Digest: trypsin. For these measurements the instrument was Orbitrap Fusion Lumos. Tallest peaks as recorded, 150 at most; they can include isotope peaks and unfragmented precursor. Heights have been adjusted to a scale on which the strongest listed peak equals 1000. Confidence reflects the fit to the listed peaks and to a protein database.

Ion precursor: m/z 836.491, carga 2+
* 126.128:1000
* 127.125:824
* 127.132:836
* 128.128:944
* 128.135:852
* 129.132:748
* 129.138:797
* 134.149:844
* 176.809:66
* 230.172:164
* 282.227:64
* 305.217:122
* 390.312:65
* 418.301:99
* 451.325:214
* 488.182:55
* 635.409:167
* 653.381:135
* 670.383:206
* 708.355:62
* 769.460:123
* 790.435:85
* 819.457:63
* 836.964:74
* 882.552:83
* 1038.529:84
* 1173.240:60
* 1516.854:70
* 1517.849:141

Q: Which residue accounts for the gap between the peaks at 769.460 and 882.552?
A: Observed 113.092, residue mass 113.084, matched to leucine or isoleucine (L/I).

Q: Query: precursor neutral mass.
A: 1670.967 Da, obtained as 2 × (m/z − 1.00728).

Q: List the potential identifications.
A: [TMTpro]-LHDVLHSDK[TMTpro]
Certainty: 0.99

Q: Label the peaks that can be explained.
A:
451.325: y1
653.381: y3
790.435: y4
418.301: b1
670.383: b3
769.460: b4
882.552: b5
390.312: a1
305.217: cleaved tag
126.128: reporter ion
127.125: reporter ion
127.132: reporter ion
128.128: reporter ion
128.135: reporter ion
129.132: reporter ion
129.138: reporter ion
134.149: reporter ion

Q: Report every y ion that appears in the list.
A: y1, y3 and y4.

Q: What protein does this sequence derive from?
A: Cyclin-dependent kinase 5 (Cdk5, P49615), residues 66 to 74.

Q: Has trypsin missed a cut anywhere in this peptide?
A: Missed cleavages: none.